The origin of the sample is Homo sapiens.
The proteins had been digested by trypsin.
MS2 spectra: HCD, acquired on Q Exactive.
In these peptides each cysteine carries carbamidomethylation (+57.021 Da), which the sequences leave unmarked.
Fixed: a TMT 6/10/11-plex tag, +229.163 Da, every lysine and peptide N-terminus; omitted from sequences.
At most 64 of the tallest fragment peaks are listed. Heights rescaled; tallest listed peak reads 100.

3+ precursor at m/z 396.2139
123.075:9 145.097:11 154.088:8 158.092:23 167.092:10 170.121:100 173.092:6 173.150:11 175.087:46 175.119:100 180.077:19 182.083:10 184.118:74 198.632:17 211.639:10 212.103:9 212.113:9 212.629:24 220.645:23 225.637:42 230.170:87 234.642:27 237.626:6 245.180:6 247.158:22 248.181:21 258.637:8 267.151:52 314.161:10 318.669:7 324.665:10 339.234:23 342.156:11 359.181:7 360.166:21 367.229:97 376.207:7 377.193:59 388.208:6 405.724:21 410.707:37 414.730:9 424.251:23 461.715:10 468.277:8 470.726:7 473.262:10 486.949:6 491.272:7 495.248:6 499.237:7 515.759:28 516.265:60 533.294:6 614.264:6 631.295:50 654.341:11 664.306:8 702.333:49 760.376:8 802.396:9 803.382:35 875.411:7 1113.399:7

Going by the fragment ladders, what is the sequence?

Precursor m/z 396.2139, charge 3+, neutral mass 1185.620 Da.

y ions in order from the C-terminus, measured from water plus a proton (19.018):
y1 175.119: +156.101 = R
y ion 377.193: +202.074 = tentatively A + M, or D + S, order unknown
y ion 533.294: +156.101 = R
Subtracting the last y ion from MH+: 653.33 = an unread stretch

b series, N-terminal end first, starting from the mass of a proton (1.007):
b1 367.229: +366.222 = H with the terminal +229.16
b2 468.277: +101.048 = T
b ion 654.341: +186.064 = tentatively W, or A + D, or E + G, order unknown
MH+ - H2O - last b ion: 514.28 = an unread stretch

These steps get as far as HT[186.064 Da]R[202.074 Da]R, leaving the gaps open.

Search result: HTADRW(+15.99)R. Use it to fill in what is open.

186.064 = AD (calculated 186.064)
202.074 = W(+15.99) (calculated 202.074)
Whole peptide: calculated 1185.621 Da, measured 1185.620.

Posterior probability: 90%
Labelled peaks:
internal-TA-CO	145.10
y1-NH3	158.09
internal-TA	173.09
y1	175.12
b1++	184.12
b2-H2O++	225.64
cleaved tag	230.17
b2++	234.64
y3-NH3++	258.64
y3++	267.15
b4-H2O++	318.67
y4++	324.67
a1	339.23
y2-H2O	359.18
y2-NH3	360.17
b1	367.23
y2	377.19
b5++	405.72
y6++	410.71
b2	468.28
y3-NH3	516.27
y3	533.29
y4-NH3	631.30
b4	654.34
y5-NH3	702.33
y6-H2O	802.40
y6-NH3	803.38